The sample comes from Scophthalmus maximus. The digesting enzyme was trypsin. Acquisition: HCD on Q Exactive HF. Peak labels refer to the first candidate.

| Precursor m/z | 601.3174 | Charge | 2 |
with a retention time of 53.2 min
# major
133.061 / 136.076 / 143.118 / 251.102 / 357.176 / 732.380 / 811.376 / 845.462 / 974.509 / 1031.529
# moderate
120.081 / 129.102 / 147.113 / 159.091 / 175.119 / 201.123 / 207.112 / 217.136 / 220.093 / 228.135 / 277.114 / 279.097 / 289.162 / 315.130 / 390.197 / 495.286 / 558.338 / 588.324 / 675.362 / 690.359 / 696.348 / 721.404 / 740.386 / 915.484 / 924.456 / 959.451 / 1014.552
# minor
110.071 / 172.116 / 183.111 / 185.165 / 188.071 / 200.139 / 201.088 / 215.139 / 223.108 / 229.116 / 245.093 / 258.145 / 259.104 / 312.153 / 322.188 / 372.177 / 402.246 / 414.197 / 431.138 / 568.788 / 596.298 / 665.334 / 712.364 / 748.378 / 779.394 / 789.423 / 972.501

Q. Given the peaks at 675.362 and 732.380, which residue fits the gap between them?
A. The gap amounts to 57.018; the matching residue is glycine (G) at residue mass 57.021.

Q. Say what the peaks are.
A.
175.119: y(1)+
289.162: y(3)+
402.246: y(4)+
588.324: y(5)+
675.362: y(6)+
732.380: y(7)+
845.462: y(8)+
974.509: y(9)+
1031.529: y(10)+
228.135: b(2)+
357.176: b(3)+
596.298: b(6)-H2O+
143.118: a(1)+
200.139: a(2)+
258.145: internal-LGS
159.091: imm(W)

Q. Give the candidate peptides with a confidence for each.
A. [Carbamidomethyl]-LGELGSWLGGR (0.85)